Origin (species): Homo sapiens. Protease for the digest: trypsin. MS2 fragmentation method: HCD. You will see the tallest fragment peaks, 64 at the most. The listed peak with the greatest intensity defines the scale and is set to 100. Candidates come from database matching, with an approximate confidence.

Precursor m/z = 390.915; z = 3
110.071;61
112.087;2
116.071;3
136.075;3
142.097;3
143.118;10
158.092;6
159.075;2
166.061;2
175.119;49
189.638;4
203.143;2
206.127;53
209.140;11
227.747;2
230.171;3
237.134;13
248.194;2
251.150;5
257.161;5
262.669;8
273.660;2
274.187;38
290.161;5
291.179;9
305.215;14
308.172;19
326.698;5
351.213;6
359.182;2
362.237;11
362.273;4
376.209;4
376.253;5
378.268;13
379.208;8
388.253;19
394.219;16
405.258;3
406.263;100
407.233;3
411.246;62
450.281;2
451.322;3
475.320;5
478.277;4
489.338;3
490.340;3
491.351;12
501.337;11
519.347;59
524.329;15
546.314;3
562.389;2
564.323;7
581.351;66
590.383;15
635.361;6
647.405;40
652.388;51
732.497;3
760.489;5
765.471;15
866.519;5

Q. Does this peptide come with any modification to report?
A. Yes, report a TMTpro tag on the N-terminus.

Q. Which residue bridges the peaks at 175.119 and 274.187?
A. Gap of 99.068 observed, consistent with residue mass 99.068 for valine (V).

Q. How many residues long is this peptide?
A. 8 amino acid residues.

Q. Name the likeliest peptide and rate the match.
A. (tmtpro)-TLAGLHVR (almost certain, 99%)

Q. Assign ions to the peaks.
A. [(110.071, "immonium H"), (112.087, "immonium R-NH3"), (158.092, "y1-NH3"), (175.119, "y1"), (206.127, "y3²⁺"), (209.140, "int HV-CO"), (237.134, "int HV"), (251.150, "int LH"), (257.161, "y2-NH3"), (262.669, "y4²⁺"), (274.187, "y2"), (291.179, "y5²⁺"), (305.215, "whole tag"), (308.172, "int GLH"), (326.698, "y6²⁺"), (378.268, "a1"), (379.208, "int AGLH"), (394.219, "y3-NH3"), (406.263, "b1"), (411.246, "y3"), (491.351, "a2"), (501.337, "b2-H2O"), (519.347, "b2"), (524.329, "y4"), (562.389, "a3"), (564.323, "y5-NH3"), (581.351, "y5"), (590.383, "b3"), (635.361, "y6-NH3"), (647.405, "b4"), (652.388, "y6"), (732.497, "a5"), (760.489, "b5"), (765.471, "y7")]

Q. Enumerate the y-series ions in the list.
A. y1, y2, y3, y4, y5, y6 and y7.

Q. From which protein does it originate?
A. E3 ubiquitin-protein ligase UBR1 (UBR1, Q8IWV7), residues 614 to 621.

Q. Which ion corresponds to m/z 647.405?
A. It is b4 at m/z 647.405: the first 4 residues (TLAG), charge 1+.